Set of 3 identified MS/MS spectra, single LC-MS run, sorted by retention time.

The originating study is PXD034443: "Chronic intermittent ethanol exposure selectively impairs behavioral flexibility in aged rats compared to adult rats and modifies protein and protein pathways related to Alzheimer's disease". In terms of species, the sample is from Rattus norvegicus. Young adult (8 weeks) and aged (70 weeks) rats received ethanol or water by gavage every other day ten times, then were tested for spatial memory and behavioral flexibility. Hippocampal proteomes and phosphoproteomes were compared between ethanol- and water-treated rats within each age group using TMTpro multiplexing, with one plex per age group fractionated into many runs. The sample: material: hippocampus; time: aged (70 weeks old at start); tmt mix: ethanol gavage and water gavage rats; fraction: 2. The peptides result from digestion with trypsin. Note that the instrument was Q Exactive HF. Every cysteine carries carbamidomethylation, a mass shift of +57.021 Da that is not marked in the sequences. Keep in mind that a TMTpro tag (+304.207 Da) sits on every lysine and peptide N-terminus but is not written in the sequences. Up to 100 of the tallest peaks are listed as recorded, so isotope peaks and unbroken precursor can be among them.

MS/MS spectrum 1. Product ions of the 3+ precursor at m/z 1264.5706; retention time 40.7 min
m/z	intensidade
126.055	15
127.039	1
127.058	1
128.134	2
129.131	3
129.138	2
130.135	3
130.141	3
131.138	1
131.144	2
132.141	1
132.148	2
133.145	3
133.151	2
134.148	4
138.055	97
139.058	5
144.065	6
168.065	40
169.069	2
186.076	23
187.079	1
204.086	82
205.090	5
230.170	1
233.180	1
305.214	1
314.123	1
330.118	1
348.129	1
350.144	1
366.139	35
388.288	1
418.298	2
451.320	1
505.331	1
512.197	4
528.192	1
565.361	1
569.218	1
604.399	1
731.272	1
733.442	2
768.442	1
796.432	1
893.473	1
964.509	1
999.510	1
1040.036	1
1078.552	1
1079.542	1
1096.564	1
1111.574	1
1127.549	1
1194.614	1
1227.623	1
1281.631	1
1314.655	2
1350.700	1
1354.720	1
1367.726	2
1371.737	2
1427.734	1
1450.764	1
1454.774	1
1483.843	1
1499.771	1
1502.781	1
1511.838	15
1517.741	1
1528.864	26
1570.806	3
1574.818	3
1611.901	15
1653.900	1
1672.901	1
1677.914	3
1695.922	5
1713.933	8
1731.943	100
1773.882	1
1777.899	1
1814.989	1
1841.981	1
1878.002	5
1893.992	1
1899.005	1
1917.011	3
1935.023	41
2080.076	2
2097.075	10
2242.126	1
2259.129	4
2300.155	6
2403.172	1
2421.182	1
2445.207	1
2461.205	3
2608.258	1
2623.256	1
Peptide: LSVECANK, glycosylated (about 2263 Da of glycan, composition uncertain) [strong]
Fragment assignments:
128.134 → reporter
129.131 → reporter
129.138 → reporter
130.135 → reporter
130.141 → reporter
131.138 → reporter
131.144 → reporter
132.141 → reporter
132.148 → reporter
133.145 → reporter
133.151 → reporter
134.148 → reporter
138.055 → ox HexNAc fragment
139.058 → ox HexNAc fragment 13C
144.065 → ox HexNAc fragment
168.065 → ox HexNAc-2H2O
169.069 → ox HexNAc-2H2O 13C
186.076 → ox HexNAc-H2O
187.079 → ox HexNAc-H2O 13C
204.086 → ox HexNAc
205.090 → ox HexNAc 13C
305.214 → whole tag
366.139 → ox HexHexNAc
418.298 → b1+
451.320 → y1+
512.197 → ox HexHexNAcFuc
528.192 → ox Hex2HexNAc
604.399 → b3+
733.442 → b4+
893.473 → b5+
964.509 → b6+
1528.864 → Y0+
1731.943 → Y1+
1878.002 → Y1+Fuc+
1935.023 → Y2+
2097.075 → Y3+
2259.129 → Y4+

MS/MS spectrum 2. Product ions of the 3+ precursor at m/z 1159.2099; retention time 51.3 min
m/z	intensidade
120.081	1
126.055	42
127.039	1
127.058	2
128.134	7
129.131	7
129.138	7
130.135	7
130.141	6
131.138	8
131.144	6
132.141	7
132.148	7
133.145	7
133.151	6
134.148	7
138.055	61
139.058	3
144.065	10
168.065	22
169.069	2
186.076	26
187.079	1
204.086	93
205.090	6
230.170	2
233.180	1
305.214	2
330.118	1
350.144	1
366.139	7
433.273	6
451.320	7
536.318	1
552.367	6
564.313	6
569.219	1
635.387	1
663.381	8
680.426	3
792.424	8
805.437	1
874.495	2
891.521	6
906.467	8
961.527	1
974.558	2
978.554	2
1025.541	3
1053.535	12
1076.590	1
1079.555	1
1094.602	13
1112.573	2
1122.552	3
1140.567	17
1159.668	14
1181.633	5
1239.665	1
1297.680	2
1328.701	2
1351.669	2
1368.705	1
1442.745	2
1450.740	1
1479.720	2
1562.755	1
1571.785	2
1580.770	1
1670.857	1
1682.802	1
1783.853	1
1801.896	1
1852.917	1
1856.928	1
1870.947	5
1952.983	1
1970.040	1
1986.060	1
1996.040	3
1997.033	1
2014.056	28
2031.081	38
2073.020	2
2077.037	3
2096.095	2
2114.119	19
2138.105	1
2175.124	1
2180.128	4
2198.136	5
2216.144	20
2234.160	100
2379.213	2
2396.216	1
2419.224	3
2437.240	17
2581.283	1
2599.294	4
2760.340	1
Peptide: QMVENFSPNQTK carrying about 1445 Da of N-glycan of unsettled composition [strong]
Fragment assignments:
128.134 → reporter
129.131 → reporter
129.138 → reporter
130.135 → reporter
130.141 → reporter
131.138 → reporter
131.144 → reporter
132.141 → reporter
132.148 → reporter
133.145 → reporter
133.151 → reporter
134.148 → reporter
138.055 → ox HexNAc fragment
139.058 → ox HexNAc fragment 13C
144.065 → ox HexNAc fragment
168.065 → ox HexNAc-2H2O
169.069 → ox HexNAc-2H2O 13C
186.076 → ox HexNAc-H2O
187.079 → ox HexNAc-H2O 13C
204.086 → ox HexNAc
205.090 → ox HexNAc 13C
305.214 → whole tag
366.139 → ox HexHexNAc
433.273 → b1+
451.320 → y1+
552.367 → y2+
564.313 → b2+
635.387 → a3+
663.381 → b3+
680.426 → y3+
792.424 → b4+
874.495 → y5-NH3+
891.521 → y5+
906.467 → b5+
978.554 → y6+
1025.541 → a6+
1053.535 → b6+
1112.573 → a7+
1122.552 → b7-H2O+
1140.567 → b7+
1239.665 → y8+
1351.669 → b9+
1368.705 → y9+
1479.720 → b10+
1580.770 → b11+
2031.081 → Y0+
2234.160 → Y1+
2437.240 → Y2+
2599.294 → Y3+

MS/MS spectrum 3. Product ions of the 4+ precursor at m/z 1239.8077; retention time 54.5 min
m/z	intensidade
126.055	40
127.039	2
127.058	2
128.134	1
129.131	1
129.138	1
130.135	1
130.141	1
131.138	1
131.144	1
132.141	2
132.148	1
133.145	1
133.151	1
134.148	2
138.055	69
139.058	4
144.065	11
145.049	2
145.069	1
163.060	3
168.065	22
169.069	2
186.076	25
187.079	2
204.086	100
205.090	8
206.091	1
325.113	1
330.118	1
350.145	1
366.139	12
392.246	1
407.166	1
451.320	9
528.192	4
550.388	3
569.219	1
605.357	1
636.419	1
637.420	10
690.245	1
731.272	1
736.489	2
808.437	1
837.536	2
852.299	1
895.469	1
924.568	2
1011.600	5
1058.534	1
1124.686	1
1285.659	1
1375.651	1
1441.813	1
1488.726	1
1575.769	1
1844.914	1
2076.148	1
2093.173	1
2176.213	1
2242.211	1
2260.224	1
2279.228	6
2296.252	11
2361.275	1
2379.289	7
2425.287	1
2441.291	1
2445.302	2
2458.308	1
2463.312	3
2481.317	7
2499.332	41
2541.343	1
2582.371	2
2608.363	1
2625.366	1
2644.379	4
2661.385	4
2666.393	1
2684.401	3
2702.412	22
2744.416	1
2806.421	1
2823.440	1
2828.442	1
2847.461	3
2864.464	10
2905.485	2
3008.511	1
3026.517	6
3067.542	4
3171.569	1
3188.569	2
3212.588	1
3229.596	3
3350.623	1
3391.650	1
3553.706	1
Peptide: SNVSYNISSTVSVK, glycosylated (about 2862 Da of glycan, composition uncertain), taking the precursor as the M+1 isotope peak [strong]
Fragment assignments:
128.134 → reporter
129.131 → reporter
129.138 → reporter
130.135 → reporter
130.141 → reporter
131.138 → reporter
131.144 → reporter
132.141 → reporter
132.148 → reporter
133.145 → reporter
133.151 → reporter
134.148 → reporter
138.055 → ox HexNAc fragment
139.058 → ox HexNAc fragment 13C
144.065 → ox HexNAc fragment
145.069 → ox HexNAc fragment 13C
168.065 → ox HexNAc-2H2O
169.069 → ox HexNAc-2H2O 13C
186.076 → ox HexNAc-H2O
187.079 → ox HexNAc-H2O 13C
204.086 → ox HexNAc
205.090 → ox HexNAc 13C
206.091 → ox HexNAc 13C2
366.139 → ox HexHexNAc
451.320 → y1+
528.192 → ox Hex2HexNAc
550.388 → y2+
637.420 → y3+
736.489 → y4+
837.536 → y5+
924.568 → y6+
1011.600 → y7+
2296.252 → Y1+
2499.332 → Y2+
2661.385 → Y3+
2823.440 → Y4+